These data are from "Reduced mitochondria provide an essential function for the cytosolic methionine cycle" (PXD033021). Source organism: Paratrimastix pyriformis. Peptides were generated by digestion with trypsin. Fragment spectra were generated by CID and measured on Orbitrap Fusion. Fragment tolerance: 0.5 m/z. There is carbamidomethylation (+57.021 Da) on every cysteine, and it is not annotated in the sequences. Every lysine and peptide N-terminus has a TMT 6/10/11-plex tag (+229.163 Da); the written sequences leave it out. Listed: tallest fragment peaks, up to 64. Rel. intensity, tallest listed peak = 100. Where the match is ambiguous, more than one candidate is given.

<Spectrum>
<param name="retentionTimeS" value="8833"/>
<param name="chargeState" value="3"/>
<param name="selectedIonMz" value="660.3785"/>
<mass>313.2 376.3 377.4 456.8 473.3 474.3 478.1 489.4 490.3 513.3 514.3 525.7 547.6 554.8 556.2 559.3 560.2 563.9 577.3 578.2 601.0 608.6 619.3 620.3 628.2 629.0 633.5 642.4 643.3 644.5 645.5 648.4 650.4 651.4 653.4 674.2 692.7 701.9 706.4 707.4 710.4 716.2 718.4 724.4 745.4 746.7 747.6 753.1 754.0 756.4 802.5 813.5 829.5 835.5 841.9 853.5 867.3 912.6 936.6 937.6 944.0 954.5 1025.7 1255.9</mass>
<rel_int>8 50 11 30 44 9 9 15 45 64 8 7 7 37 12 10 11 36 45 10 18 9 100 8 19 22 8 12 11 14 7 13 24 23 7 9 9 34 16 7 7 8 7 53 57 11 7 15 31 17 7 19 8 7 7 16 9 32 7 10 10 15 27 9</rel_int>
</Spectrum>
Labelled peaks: 376.3 y1, 377.4 y1 M+1, 456.8 b8^2, 478.1 y6^2, 490.3 y2, 513.3 b9^2, 554.8 b10-H2O^2, 559.3 y3-H2O, 563.9 b10^2, 577.3 y3, 578.2 y3 M+1, 619.3 b11-H2O^2, 701.9 b12^2, 706.4 y4-H2O, 724.4 y4, 745.4 b13^2, 753.1 y12-H2O^2, 756.4 b6, 802.5 b14^2, 813.5 b7, 835.5 y5-H2O, 853.5 y5, 912.6 b8, 936.6 y6-H2O, 954.5 y6, 1025.7 b9, 1255.9 b11
ID: GIGDAIGVITEFSNK (99%)
Molecular formula: C83[13C]8H149N19[15N]2O27
Theoretical neutral mass: 1978.1141 Da
Precursor error: -0.2 ppm
Bond coverage: 9 of 14
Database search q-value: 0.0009
Source protein: ADPribosylglycohydrolase superfamily protein (PAPYR_3666, A0ABQ8UP89)
Position in protein: 84-98
Measured neutral mass: 1978.114 Da
Cleavage: one end was not made by the enzyme